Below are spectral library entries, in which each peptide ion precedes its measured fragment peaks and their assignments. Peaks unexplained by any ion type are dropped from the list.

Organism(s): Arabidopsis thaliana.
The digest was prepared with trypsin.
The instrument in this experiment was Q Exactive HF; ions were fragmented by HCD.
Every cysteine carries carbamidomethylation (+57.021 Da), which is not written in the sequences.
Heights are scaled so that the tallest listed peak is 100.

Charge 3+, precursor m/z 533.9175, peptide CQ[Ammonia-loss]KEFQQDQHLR
#1 175.119,71 [y1]
#2 213.136,20 [y3²⁺]
#3 240.134,32 [internal Q[Ammonia-loss]K]
#4 244.074,14 [a2]
#5 268.651,49 [y4-NH3²⁺]
#6 272.070,23 [b2]
#7 276.133,14 [internal FQ]
#8 277.164,9 [y4²⁺]
#9 288.203,67 [y2]
#10 334.678,11 [y5²⁺]
#11 383.138,21 [b3-NH3]
#12 389.701,11 [y6-H2O²⁺]
#13 390.194,21 [y6-NH3²⁺]
#14 400.165,16 [b3]
#15 425.262,73 [y3]
#16 453.732,17 [y7-H2O²⁺]
#17 454.224,39 [y7-NH3²⁺]
#18 511.195,45 [b4-H2O]
#19 512.185,22 [b4-NH3]
#20 528.241,52 [prec-NH3³⁺]
#21 529.207,71 [b4]
#22 553.320,80 [y4]
#23 591.787,20 [y9-H2O²⁺]
#24 600.787,11 [y9²⁺]
#25 648.280,16 [a5]
#26 651.324,14 [y5-NH3]
#27 659.250,9 [b5-NH3]
#28 664.840,28 [y10²⁺]
#29 668.347,100 [y5]
#30 676.276,49 [b5]
#31 778.398,10 [y6-H2O]
#32 779.380,35 [y6-NH3]
#33 787.304,13 [b6-NH3]
#34 796.406,80 [y6]
#35 804.335,19 [b6]
#36 907.440,20 [y7-NH3]
#37 924.463,17 [y7]
#38 1047.420,9 [b8]
Posterior probability: 0.90